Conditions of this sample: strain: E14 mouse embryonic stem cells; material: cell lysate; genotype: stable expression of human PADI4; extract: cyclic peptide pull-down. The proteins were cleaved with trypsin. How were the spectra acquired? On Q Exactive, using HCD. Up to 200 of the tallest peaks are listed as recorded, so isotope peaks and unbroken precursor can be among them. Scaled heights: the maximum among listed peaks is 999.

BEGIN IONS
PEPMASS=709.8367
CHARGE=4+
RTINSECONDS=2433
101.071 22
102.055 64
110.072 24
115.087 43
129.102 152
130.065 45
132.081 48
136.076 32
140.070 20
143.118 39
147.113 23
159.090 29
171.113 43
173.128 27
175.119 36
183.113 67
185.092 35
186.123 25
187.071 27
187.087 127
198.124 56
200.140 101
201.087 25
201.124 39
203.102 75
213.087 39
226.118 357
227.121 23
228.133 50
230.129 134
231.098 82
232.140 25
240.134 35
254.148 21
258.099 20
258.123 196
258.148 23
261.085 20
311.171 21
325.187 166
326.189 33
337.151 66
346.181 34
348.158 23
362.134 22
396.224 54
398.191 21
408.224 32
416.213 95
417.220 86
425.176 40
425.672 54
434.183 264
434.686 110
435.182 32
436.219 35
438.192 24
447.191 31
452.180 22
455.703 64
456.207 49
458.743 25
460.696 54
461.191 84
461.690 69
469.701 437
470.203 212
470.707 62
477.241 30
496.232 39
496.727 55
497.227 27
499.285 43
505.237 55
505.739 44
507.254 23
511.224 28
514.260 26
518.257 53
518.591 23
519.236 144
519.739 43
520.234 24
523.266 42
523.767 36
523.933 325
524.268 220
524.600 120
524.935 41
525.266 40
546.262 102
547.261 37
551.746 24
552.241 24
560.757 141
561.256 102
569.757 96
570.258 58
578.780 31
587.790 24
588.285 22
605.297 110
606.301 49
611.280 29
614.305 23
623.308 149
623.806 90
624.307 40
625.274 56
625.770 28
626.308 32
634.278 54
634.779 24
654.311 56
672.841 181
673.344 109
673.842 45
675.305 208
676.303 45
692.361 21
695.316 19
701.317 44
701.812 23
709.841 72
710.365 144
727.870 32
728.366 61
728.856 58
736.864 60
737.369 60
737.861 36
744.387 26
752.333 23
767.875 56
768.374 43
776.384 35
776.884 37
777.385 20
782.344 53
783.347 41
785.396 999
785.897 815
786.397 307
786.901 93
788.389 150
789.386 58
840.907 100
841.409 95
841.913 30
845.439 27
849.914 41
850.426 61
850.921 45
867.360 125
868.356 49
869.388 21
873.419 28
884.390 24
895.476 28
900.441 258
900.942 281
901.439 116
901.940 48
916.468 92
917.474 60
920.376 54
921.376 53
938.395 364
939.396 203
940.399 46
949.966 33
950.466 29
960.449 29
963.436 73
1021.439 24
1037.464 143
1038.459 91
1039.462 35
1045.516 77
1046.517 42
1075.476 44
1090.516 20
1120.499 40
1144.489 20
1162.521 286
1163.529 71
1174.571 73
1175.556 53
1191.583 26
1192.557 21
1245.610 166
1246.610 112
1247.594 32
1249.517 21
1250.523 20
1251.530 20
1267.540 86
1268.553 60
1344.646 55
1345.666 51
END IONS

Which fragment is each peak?
175.119: y1 +R | 232.140: y2 +G | 346.181: y3 +N | 546.262: y5 +EA | 675.305: y6 +E | 788.389: y7 +I | 458.743: y8^2 +K | 1045.516: y9 +E | 523.266: y9^2 | 1174.571: y10 +E | 587.790: y10^2 | 1245.610: y11 +A | 623.308: y11^2 | 672.841: y12^2 +V | 736.864: y13^2 +Q | 785.396: y14^2 +P | 523.933: y14^3 | 849.914: y15^2 +E | 900.441: y16^2 +T | 949.966: y17^2 +V | 186.123: b2 +KG | 695.316: b6 | 348.158: b6^2 | 752.333: b7 +G | 867.360: b8 +D | 434.183: b8^2 | 938.395: b9 +A | 469.701: b9^2 | 1037.464: b10 +V | 519.236: b10^2 | 569.757: b11^2 +T | 1267.540: b12 +E | 634.278: b12^2 | 514.260: y9-18^2 | 578.780: y10-18^2 | 614.305: y11-18^2 | 727.870: y13-18^2 | 776.384: y14-18^2 | 776.884: y14-17^2 | 840.907: y15-18^2 | 425.176: b8-18^2 | 425.672: b8-17^2 | 920.376: b9-18 | 460.696: b9-18^2 | 461.191: b9-17^2 | 1120.499: b11-18 | 560.757: b11-18^2 | 625.274: b12-18^2 | 709.841: precursor^4 | 143.118: internal AV-28 | 171.113: internal AV | 173.128: internal VT-28 | 183.113: internal VT-18 | 187.071: internal DA | 198.124: internal PQ-28 | 200.140: internal QV-28 | 201.087: internal AE | 201.124: internal VT | 203.102: internal TE-28 | 213.087: internal TE-18 | 226.118: internal PQ | 228.133: internal QV | 231.098: internal TE | 325.187: internal PQV | 396.224: internal PQVA | 456.207: internal TEPQ | 525.266: internal PQVAE | 654.311: internal PQVAEE | 101.071: imm Q | 102.055: imm E | 110.072: imm H | 227.121: internal PQ iso1 | 326.189: internal PQV iso1 | 434.686: b8^2 iso1 | 461.690: b9-17^2 iso1 | 470.203: b9^2 iso1 | 470.707: b9^2 iso2 | 519.739: b10^2 iso1 | 523.767: y9^2 iso1 | 524.268: y14^3 iso1 | 524.600: y14^3 iso2 | 524.935: y14^3 iso3 | 547.261: y5 iso1 | 561.256: b11-18^2 iso1 | 570.258: b11^2 iso1 | 623.806: y11^2 iso1 | 624.307: y11^2 iso2 | 625.770: b12-18^2 iso1 | 634.779: b12^2 iso1 | 673.344: y12^2 iso1 | 673.842: y12^2 iso2 | 676.303: y6 iso1 | 737.369: y13^2 iso1 | 777.385: y14-17^2 iso1 | 785.897: y14^2 iso1 | 786.397: y14^2 iso2 | 786.901: y14^2 iso3 | 789.386: y7 iso1 | 841.409: y15-18^2 iso1 | 841.913: y15-18^2 iso2 | 868.356: b8 iso1 | 900.942: y16^2 iso1 | 901.439: y16^2 iso2 | 901.940: y16^2 iso3 | 921.376: b9-18 iso1 | 939.396: b9 iso1 | 940.399: b9 iso2 | 950.466: y17^2 iso1 | 1038.459: b10 iso1 | 1039.462: b10 iso2 | 1046.517: y9 iso1 | 1246.610: y11 iso1 | 1268.553: b12 iso1

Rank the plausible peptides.
* KGHEENGDAVTEPQVAEEKIEEANGR: 99%

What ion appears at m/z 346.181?
The ion y3 accounts for m/z 346.181: the last 3 residues (NGR), charge 1+.

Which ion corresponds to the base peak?
The peak at m/z 785.396 belongs to y14^2, i.e. the last 14 residues (PQVAEEKIEEANGR), charge 2+.

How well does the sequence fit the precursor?
Calculation gives m/z 709.8391, hence an error of -3.3 ppm.

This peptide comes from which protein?
ATP-binding cassette sub-family F member 2 (Abcf2, Q99LE6), residues 25 to 50.